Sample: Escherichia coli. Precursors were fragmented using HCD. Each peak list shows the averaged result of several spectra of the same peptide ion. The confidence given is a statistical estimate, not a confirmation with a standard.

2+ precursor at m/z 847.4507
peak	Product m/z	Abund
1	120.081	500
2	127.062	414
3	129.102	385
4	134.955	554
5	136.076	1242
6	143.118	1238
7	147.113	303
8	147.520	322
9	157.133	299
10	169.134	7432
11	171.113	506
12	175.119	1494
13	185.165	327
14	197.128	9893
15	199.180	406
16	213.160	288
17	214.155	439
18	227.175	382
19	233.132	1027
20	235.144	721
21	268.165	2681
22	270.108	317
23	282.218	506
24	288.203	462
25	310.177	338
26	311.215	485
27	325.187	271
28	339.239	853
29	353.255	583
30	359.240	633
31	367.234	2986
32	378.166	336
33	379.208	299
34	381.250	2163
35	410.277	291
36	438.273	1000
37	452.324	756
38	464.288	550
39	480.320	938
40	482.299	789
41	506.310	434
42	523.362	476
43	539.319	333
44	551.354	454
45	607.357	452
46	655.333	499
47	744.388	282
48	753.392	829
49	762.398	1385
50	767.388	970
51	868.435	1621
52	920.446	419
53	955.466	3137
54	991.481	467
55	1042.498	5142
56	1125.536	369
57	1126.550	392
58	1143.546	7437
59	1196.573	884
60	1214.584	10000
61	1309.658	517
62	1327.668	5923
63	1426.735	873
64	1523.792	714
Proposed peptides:
#1 GIPVIATSSTC(cam)TFALR | 99%
Mods: carbamidomethylation on C11 | Formula: C74H124N20O23S | Explained intensity: 85% | Bonds covered: 14 of 15 | Source protein: Anaerobic glycerol-3-phosphate dehydrogenase subunit C (glpC, P0A996) | Taxon: Escherichia coli | Order taken from the database: G1-I2
Peak labels: 1214.584 y11 | 197.128 int PV | 1143.546 y10 | 169.134 int PV-CO | 1327.668 y12 | 1042.498 y9 | 955.466 y8 | 367.234 b4 | 268.165 b3 | 381.250 int PVIA | 868.435 y7 | 175.119 y1 | 762.398 y14^2 | 143.118 a2 | 767.388 y6 | 480.320 b5 | 1196.573 y11-H2O | 1426.735 y13 | 339.239 a4 | 753.392 y14-H2O^2 | 482.299 int PVIAT | 452.324 a5 | 1523.792 y14 | 359.240 y3 | 1309.658 y12-H2O | 171.113 b2 | 120.081 Imm-F | 655.333 y12-H2O^2 | 523.362 a6 | 288.203 y2 | 551.354 b6 | 607.357 y5 | 506.310 y4 | 1126.550 y10-H2O 13C | 1125.536 y10-H2O | 185.165 int VI-CO | 213.160 int VI